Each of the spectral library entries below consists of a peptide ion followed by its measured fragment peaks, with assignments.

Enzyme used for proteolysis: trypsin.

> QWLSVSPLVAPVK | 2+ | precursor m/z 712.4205
120.081(620); 127.087(153); 129.102(329) "y1-H2O"; 130.065(367); 130.086(127) "y1-NH3"; 132.080(116);
136.076(623); 147.113(421) "y1"; 156.076(129); 158.101(206); 159.076(90); 159.092(210) "immonium W";
169.097(118) "int AP"; 169.133(235) "int PV-CO"; 175.119(220); 183.113(145) "int LS-H2O"; 183.149(145) "int PL-CO"; 185.165(123);
197.129(206) "int PV"; 201.124(177) "int LS"; 203.121(674); 211.144(191) "int PL"; 231.116(280); 244.165(282);
246.181(113) "y2"; 249.123(103); 269.139(395); 270.123(519); 272.173(109); 279.134(93);
287.150(701) "a2"; 297.134(460) "b2-H2O"; 298.117(334) "b2-NH3"; 298.177(103) "int SPL"; 310.212(177) "int PLV"; 315.145(240) "b2";
331.198(104); 343.234(999) "y3"; 381.250(150) "int PLVA"; 397.245(136) "y4-NH3"; 410.217(151) "b3-H2O"; 411.202(141) "b3-NH3";
414.271(640) "y4"; 428.229(108) "b3"; 447.254(93); 468.280(148); 479.238(115); 480.223(280);
497.251(108) "b4-H2O"; 498.236(92) "b4-NH3"; 502.265(175); 513.340(130) "y5"; 617.285(121); 683.351(101) "b6-H2O";
723.476(343) "y7"; 731.331(198); 810.509(394) "y8"; 893.487(161) "b8-H2O"; 909.571(147) "y9"; 992.556(140) "b9-H2O";
996.611(403) "y10"; 1021.550(115); 1063.595(103) "b10-H2O"; 1109.689(313) "y11"
Match probability: 99%

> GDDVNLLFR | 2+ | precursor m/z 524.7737
120.081(215) "immonium F"; 127.050(223); 133.086(117); 136.075(266); 145.060(144) "a2"; 155.070(84);
166.086(89); 167.056(75); 171.113(115); 173.056(265) "b2"; 173.129(141); 175.119(358) "y1";
181.606(66); 183.113(109); 185.166(76); 187.107(154); 193.065(999); 193.097(60);
201.124(113); 216.097(76); 219.081(480); 226.118(92); 228.135(87); 246.149(74);
249.053(63); 251.069(146); 262.151(124); 263.107(269); 275.139(73); 281.892(74);
283.887(67); 288.082(385) "b3"; 297.189(78); 303.103(86); 307.134(83); 322.188(167) "y2";
341.220(68) "int NLL"; 347.128(292); 359.029(205); 379.709(88); 391.155(119); 394.248(101);
414.224(102); 416.187(132); 422.239(137); 435.272(283) "y3"; 436.185(95); 495.294(70);
505.272(75); 548.355(290) "y4"; 590.317(101); 661.358(78); 662.400(667) "y5"; 758.413(175);
846.455(73); 876.491(163) "y7"; 932.470(84)
Match probability: 99%

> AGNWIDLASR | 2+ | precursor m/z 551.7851
120.081(519); 127.086(60); 129.066(74) "b2"; 129.103(379); 130.065(207); 130.086(265);
133.086(62); 136.076(530); 147.113(531); 159.092(346) "immonium W"; 171.113(83); 175.119(297) "y1";
193.097(317); 197.129(115); 215.139(232); 229.119(68); 233.058(64); 233.164(340);
242.186(86); 243.109(309) "b3"; 243.131(73); 245.124(75) "y2-NH3"; 251.067(170); 254.149(74);
260.196(282); 262.149(124) "y2"; 273.135(134); 286.139(70); 288.203(65); 294.180(115);
333.188(135) "y3"; 342.205(63) "int IDL"; 371.231(108); 376.187(60); 384.167(66); 401.193(144) "a4";
408.220(61); 412.161(69) "b4-NH3"; 426.214(79); 429.185(79) "b4"; 446.273(564) "y4"; 486.264(107);
491.259(61); 497.248(149); 509.167(77); 543.773(69); 561.299(999) "y5"; 571.349(67);
599.353(349); 612.328(63); 658.431(75); 665.912(65); 674.382(709) "y6"; 684.441(106);
712.427(249); 715.856(113); 776.393(144); 813.481(154); 818.489(68); 840.388(106);
841.487(466); 842.480(316); 860.462(181) "y7"; 954.560(87)
Match probability: 99%

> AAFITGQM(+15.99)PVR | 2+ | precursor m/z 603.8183
120.081(999) "immonium F"; 129.103(11); 136.076(23); 143.082(88) "b2"; 156.077(24); 158.093(13) "y1-NH3";
175.119(106) "y1"; 187.144(22) "int IT-CO"; 191.118(29) "int AF-CO"; 197.129(11) "int PV"; 199.108(11); 215.139(44) "int IT";
219.113(31) "int AF"; 229.098(12); 233.165(220) "int FI-CO"; 244.129(27); 245.129(141); 261.160(48) "int FI";
287.136(10) "int TGQ"; 290.150(316) "b3"; 344.198(14) "int FIT-H2O"; 346.178(11); 354.214(56) "y3-NH3"; 358.211(10);
362.209(23) "int FIT"; 363.206(11); 369.224(28); 371.240(117) "y3"; 375.240(37); 402.706(27) "y7(2+)";
434.171(13) "int TGQM(+15.99)"; 435.774(13); 437.249(20); 454.278(30) "y4-CH4SO"; 488.321(15); 518.273(39) "y4";
523.778(12) "y9-H2O(2+)"; 582.336(35) "y5-CH4SO"; 622.332(10); 639.357(270) "y6-CH4SO"; 646.336(22) "y5"; 696.378(21);
703.355(169) "y6"; 713.381(13); 722.393(15); 723.380(27); 740.405(606) "y7-CH4SO"; 743.442(56);
786.393(10) "y7-H2O"; 787.380(16) "y7-NH3"; 804.403(319) "y7"; 835.474(10); 853.488(169) "y8-CH4SO"; 917.486(88) "y8";
1000.558(49) "y9-CH4SO"; 1064.556(15) "y9"
Match probability: 99%

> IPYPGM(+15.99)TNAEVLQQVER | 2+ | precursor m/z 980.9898
120.081(135); 126.055(71); 127.086(93) "int PG-CO"; 136.076(839) "immonium Y"; 155.081(206) "int PG"; 158.092(71) "y1-NH3";
159.092(63); 175.119(601) "y1"; 183.149(673) "a2"; 203.082(63); 211.144(999) "b2"; 233.128(490) "int PY-CO";
238.118(130); 261.123(341) "int PY"; 262.086(56); 272.171(96); 302.117(313) "int PGM(+15.99)"; 304.161(162) "y2";
339.167(57); 356.198(117) "b3-H2O"; 374.208(239) "b3"; 385.153(76); 403.229(139) "y3"; 436.182(66);
500.186(77); 507.218(88); 517.206(83) "int PGM(+15.99)TN"; 531.288(209) "y4"; 571.217(82); 576.293(55);
588.239(76) "int PGM(+15.99)TNA"; 642.324(56) "y5-NH3"; 653.288(84); 659.346(331) "y5"; 677.329(56); 753.383(140);
753.883(149); 762.394(953) "y14-CH4SO(2+)"; 772.431(500) "y6"; 785.392(118) "y14-H2O(2+)"; 785.887(134) "y14-H2O(2+) M+1"; 794.392(809) "y14(2+)";
816.357(104); 843.927(129) "y15-CH4SO(2+)"; 844.429(176) "y15-CH4SO(2+) M+1"; 871.499(510) "y7"; 875.922(84) "y15(2+)"; 892.450(74) "y16-CH4SO(2+)";
916.933(58); 924.449(108) "y16(2+)"; 948.994(220) "p-CH4SO(2+)"; 1000.543(544) "y8"; 1071.578(445) "y9"; 1185.620(492) "y10";
1269.648(59) "y11-NH3"; 1286.672(392) "y11"; 1294.623(63); 1369.703(104) "y12-CH4SO"; 1426.726(260) "y13-CH4SO"; 1490.718(110) "y13";
1523.783(809) "y14-CH4SO"; 1587.779(273) "y14"; 1686.845(344) "y15-CH4SO"; 1750.849(100) "y15"
Match probability: 99%